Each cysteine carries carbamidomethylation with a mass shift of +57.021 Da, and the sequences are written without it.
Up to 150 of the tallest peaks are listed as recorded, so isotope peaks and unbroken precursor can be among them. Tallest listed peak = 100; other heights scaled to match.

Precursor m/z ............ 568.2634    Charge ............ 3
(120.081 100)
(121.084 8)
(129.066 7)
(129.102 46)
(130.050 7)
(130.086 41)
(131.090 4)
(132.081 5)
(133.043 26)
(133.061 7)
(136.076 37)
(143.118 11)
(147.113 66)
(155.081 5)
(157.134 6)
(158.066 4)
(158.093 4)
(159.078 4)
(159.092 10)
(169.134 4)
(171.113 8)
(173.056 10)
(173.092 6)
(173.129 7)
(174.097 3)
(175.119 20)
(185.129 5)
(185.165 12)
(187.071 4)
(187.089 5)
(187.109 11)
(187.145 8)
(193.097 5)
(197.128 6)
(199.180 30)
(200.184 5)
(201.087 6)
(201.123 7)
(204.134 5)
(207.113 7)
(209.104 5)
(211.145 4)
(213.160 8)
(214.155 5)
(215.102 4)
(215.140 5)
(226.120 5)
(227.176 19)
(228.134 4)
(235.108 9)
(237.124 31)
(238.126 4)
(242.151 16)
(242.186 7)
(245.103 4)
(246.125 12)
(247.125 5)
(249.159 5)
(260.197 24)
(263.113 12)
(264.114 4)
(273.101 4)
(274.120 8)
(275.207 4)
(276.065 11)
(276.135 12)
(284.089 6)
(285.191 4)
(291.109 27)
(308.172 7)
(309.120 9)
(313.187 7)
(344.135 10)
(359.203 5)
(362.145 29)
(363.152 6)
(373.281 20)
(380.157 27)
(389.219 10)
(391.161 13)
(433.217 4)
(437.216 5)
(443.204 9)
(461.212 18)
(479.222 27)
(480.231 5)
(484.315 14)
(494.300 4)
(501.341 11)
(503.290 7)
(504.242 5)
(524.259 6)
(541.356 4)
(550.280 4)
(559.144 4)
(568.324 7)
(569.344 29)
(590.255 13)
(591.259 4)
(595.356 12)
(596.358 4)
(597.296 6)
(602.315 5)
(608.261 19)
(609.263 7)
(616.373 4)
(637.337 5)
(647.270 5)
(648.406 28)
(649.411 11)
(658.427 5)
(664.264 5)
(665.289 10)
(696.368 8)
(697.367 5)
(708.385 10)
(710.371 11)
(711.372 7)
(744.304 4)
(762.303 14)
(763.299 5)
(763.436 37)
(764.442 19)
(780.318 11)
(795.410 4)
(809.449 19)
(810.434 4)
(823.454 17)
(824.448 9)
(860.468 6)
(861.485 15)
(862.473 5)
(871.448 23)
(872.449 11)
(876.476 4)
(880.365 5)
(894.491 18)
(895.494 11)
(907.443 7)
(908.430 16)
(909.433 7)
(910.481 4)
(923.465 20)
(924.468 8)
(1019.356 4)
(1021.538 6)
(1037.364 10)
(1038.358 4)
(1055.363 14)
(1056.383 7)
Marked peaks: 147.113 = y1, 260.197 = y2, 373.281 = y3, 187.145 = y3²⁺, 501.341 = y4, 648.406 = y5, 763.436 = y6, 923.465 = y7, 309.120 = b2, 380.157 = b3, 479.222 = b4, 608.261 = b5, 665.289 = b6, 780.318 = b7, 1055.363 = b9, 129.102 = y1-H2O, 130.086 = y1-NH3, 242.186 = y2-H2O, 484.315 = y4-NH3, 291.109 = b2-H2O, 362.145 = b3-H2O, 461.212 = b4-H2O, 590.255 = b5-H2O, 762.303 = b7-H2O, 1037.364 = b9-H2O, 143.118 = internal AV-CO, 159.078 = internal EG-CO, 171.113 = internal AV, 173.056 = internal GD, 187.071 = internal EG, 199.180 = internal LL-CO, 209.104 = internal HA, 214.155 = internal QL-CO, 227.176 = internal LL, 242.151 = internal QL, 276.065 = internal DC, 276.135 = internal FQ, 308.172 = internal HAV, 389.219 = internal FQL, 391.161 = internal DFQ, 437.216 = internal HAVE, 504.242 = internal DFQL, 120.081 = F immonium, 133.043 = C(cam) immonium, 121.084 = F immonium isotope, 131.090 = y1-NH3 isotope, 200.184 = internal LL-CO isotope, 363.152 = b3-H2O isotope, 591.259 = b5-H2O isotope, 609.263 = b5 isotope, 649.411 = y5 isotope, 764.442 = y6 isotope, 924.468 = y7 isotope, 1038.358 = b9-H2O isotope
Candidates, best first:
* [Acetyl]-EHAVEGDCDFQLLK, probability 0.70
* none of these, probability 0.30
Measured neutral mass: 1701.768 Da

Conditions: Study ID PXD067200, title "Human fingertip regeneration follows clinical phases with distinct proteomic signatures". Origin (species): Homo sapiens. Sample conditions: material: wound fluid; clinical group: fingertip amputation wound; treatment: silicone finger cap. For digestion, trypsin was used. The spectra were recorded on Q Exactive HF.